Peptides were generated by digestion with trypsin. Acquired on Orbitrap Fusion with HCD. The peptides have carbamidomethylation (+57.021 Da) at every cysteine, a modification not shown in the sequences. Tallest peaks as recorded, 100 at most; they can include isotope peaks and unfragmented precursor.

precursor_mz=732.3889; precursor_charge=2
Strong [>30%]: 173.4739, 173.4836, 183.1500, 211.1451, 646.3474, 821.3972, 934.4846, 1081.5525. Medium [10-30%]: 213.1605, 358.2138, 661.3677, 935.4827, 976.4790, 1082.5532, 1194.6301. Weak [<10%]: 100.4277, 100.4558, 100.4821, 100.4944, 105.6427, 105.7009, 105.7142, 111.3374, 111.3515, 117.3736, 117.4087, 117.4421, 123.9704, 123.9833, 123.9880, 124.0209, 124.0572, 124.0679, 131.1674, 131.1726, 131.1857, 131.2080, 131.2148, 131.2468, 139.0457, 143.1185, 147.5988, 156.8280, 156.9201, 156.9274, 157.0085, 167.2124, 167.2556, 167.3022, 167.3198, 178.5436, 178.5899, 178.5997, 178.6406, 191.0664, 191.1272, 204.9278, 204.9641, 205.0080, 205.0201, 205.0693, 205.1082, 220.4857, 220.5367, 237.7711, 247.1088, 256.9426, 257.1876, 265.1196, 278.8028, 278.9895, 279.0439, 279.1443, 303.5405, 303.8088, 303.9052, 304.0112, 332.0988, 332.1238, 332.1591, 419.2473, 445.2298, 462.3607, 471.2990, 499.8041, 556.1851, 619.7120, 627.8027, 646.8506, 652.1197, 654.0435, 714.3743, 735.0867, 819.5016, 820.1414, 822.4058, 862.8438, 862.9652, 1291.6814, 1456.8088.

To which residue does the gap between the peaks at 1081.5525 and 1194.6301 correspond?
The gap is 113.0776, which matches leucine or isoleucine (L/I), residue mass 113.0841.

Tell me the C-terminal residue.
Arginine (R)

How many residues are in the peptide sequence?
It has 13 residues.

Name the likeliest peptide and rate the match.
ATPLFLCSNLTAR (very strong, 99%)

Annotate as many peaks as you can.
1081.55 (y(9)), 934.48 (y(8)), 821.40 (y(7)), 646.35 (y(11)(2+)), 1082.55 (y(9)+i), 358.21 (internal PLF), 661.37 (y(6)), 935.48 (y(8)+i), 1194.63 (y(10)), 646.85 (y(11)(2+)+i), 1291.68 (y(11)), 822.41 (y(7)+i), 471.30 (internal PLFL)

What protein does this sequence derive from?
Tryptophan synthase beta chain (trpB-1, Q72FX8), residues 65 to 77.